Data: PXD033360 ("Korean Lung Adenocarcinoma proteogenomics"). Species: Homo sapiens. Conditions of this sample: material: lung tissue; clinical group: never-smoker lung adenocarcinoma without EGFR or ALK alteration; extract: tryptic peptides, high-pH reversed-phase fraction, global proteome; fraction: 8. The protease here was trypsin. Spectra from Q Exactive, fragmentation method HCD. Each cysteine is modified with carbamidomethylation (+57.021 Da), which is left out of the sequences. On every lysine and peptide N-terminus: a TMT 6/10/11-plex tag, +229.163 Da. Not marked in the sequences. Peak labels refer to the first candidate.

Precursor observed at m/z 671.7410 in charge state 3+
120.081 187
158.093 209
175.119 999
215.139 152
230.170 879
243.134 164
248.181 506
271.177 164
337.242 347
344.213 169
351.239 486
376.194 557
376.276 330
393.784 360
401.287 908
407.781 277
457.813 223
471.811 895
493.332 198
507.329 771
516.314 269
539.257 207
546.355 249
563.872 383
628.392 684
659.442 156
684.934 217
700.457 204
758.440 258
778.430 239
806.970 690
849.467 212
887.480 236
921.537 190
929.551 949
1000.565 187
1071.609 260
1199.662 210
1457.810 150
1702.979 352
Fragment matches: 175.119: y1 +R, 401.287: y3 +LL, 516.314: y4 +D, 758.440: y6 +LE, 887.480: y7 +E, 1000.565: y8 +I, 1071.609: y9 +A, 1199.662: y10 +Q, 344.213: b1 +N, 351.239: b2^2+ +K, 407.781: b3^2+ +I, 471.811: b4^2+ +Q, 507.329: b5^2+ +A, 563.872: b6^2+ +I, 628.392: b7^2+ +E, 684.934: b8^2+ +L, 806.970: b10^2+ +ED, 158.093: y1-NH3, 271.177: y2-NH3, 215.139: internal-IE-CO, 243.134: internal-IE, 230.170: tag ion
Best hit: NKIQAIELEDLLR [0.99]
Chemical formula: C84[13C]8H159N21[15N]2O26; Monoisotopic mass: 2012.2036 Da; Precursor mass error: -1.2 ppm; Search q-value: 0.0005; From protein: Biglycan (BGN, P21810); Position in protein: 239-251; Species: Homo sapiens; Termini: one end was not made by the enzyme